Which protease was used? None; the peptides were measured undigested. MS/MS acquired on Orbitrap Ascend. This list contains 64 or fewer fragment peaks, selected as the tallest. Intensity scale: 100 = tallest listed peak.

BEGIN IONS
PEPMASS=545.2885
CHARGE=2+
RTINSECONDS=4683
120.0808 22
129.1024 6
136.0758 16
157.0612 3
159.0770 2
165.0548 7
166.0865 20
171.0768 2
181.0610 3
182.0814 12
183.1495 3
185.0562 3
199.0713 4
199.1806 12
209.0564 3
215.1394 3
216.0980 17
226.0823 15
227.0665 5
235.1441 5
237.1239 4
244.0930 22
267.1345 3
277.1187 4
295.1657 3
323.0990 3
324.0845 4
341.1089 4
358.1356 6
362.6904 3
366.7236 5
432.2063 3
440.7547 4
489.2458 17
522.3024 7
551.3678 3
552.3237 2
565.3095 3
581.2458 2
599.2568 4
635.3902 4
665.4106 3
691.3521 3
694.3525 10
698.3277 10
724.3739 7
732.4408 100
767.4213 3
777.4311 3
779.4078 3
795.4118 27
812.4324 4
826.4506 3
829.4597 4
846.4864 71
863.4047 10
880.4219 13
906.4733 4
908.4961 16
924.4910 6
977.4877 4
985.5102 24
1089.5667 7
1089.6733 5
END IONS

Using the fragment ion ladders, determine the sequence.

The precursor m/z of 545.2885 at charge 2+ translates to a neutral mass of 1088.562 Da.

The y series goes from the C-terminus, and its starting value is water plus a proton (19.018):
y1 182.0814: +163.0636 = Y
y2 295.1657: +113.0843 = L/I
y4 522.3024: +227.1367 = a gap, perhaps A + R, or L/I + N, or Q + V
y5 635.3902: +113.0878 = L/I
y6 732.4408: +97.0506 = P
y7 846.4864: +114.0456 = N
Subtracting the last y ion from MH+: 243.08 = a gap, perhaps D + Q, or E + N, or G + W

Reading from the N-terminal end, the b series starts at a proton (1.007):
b2 244.0930: +243.0857 = a gap, perhaps D + Q, or E + N, or G + W
b3 358.1356: +114.0426 = N
b ion 724.3739: +366.2383 = an unassigned stretch
b ion 795.4118: +71.0379 = A
b ion 908.4961: +113.0843 = L/I
Going from the last b ion to the whole peptide (MH+ minus water): 163.06 = Y

Across the two ladders, b 724.3739 to the complement of y 522.3024: 156.10 = R

Reading, N- to C-terminus: {243.0857}NPLRALY (unresolved stretches are given as masses). Mass does not tell L from I, so L stands for either.

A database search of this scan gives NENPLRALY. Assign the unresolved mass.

243.0857 Da is NE, whose residues add up to 243.086.
Calculated mass 1088.561 Da; observed 1088.562 Da.

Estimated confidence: 99%
Fragment assignments:
y1: 182.0814
y2: 295.1657
y4: 522.3024
y5: 635.3902
y6: 732.4408
y6++: 366.7236
y7: 846.4864
b2: 244.0930
b3: 358.1356
b6: 724.3739
b6++: 362.6904
b7: 795.4118
b8: 908.4961
y7-NH3: 829.4597
b2-H2O: 226.0823
b2-NH3: 227.0665
b3-NH3: 341.1089
a2: 216.0980
a7: 767.4213
precursor: 1089.5667
PLRAL internal: 551.3678
immonium Y: 136.0758